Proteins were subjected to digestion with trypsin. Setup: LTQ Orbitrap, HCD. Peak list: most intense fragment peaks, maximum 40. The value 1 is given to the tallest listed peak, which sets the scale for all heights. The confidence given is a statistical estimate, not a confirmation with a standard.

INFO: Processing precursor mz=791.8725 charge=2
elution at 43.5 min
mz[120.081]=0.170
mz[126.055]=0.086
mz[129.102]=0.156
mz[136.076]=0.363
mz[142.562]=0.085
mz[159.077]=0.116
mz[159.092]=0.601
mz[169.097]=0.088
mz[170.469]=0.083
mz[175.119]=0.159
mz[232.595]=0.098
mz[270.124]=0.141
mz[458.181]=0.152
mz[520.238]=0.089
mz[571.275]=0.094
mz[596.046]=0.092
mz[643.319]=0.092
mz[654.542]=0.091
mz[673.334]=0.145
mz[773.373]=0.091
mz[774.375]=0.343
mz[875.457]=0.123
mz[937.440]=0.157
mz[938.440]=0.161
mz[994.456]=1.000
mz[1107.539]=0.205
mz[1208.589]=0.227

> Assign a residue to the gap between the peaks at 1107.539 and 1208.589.
Peak-to-peak difference 101.050; matches threonine (T), residue mass 101.048.

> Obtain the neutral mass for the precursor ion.
The m/z less the proton mass (1.00728), all multiplied by 2, is 1581.730 Da.

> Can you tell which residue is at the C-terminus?
Arginine [R].

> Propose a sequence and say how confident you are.
GMWTIGYTGQSPER
Confidence in the match: very strong
Not ruled out: none close

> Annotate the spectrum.
994.456: y9
159.092: immonium W
136.076: immonium Y
774.375: y7
1208.589: y11
1107.539: y10
938.440: y8 iso1
175.119: y1
937.440: y8
458.181: b4-H2O
673.334: y6
159.077: internal TG
571.275: b5-H2O